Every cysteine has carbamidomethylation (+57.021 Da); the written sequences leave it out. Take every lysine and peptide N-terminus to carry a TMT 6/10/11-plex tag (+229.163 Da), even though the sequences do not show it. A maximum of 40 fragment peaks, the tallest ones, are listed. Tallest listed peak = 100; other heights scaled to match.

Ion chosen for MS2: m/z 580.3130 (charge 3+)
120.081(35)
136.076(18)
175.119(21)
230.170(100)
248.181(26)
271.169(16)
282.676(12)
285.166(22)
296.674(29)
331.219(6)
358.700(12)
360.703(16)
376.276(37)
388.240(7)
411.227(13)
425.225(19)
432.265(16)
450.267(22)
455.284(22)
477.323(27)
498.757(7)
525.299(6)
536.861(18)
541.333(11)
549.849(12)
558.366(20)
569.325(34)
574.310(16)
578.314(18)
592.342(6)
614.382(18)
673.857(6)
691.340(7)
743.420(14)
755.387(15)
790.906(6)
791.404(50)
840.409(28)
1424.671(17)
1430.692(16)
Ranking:
  YGQFDREHTK | 99%
Modified residues: only the fixed ones; Error: -1.9 ppm; From protein: Cadherin-5 (CDH5, P33151); Residues: 540-549; Neutral mass: 1737.917 Da; Order not fixed by the main ion series: G2-Q3, F4-D5
Assigned peaks:
120.081(35) F immonium
136.076(18) Y immonium
175.119(21) n/a
230.170(100) cleaved tag
248.181(26) n/a
271.169(16) n/a
282.676(12) n/a
285.166(22) n/a
296.674(29) n/a
331.219(6) n/a
358.700(12) n/a
360.703(16) n/a
376.276(37) y(1)
388.240(7) n/a
411.227(13) n/a
425.225(19) n/a
432.265(16) n/a
450.267(22) y(5)++
455.284(22) n/a
477.323(27) y(2)
498.757(7) b(6)++
525.299(6) n/a
536.861(18) n/a
541.333(11) n/a
549.849(12) n/a
558.366(20) n/a
569.325(34) n/a
574.310(16) p-H2O+++
578.314(18) b(3)
592.342(6) n/a
614.382(18) y(3)
673.857(6) y(9)++
691.340(7) n/a
743.420(14) y(4)
755.387(15) n/a
790.906(6) n/a
791.404(50) n/a
840.409(28) b(5)
1424.671(17) n/a
1430.692(16) n/a

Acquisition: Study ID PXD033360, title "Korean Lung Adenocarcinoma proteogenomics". The sample derives from Homo sapiens. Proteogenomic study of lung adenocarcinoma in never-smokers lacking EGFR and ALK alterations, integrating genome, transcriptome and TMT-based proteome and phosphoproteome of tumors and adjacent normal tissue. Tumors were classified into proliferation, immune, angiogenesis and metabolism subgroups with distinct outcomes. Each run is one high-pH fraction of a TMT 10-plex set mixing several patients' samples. Protease used: trypsin. Fragmentation: HCD; instrument: Q Exactive.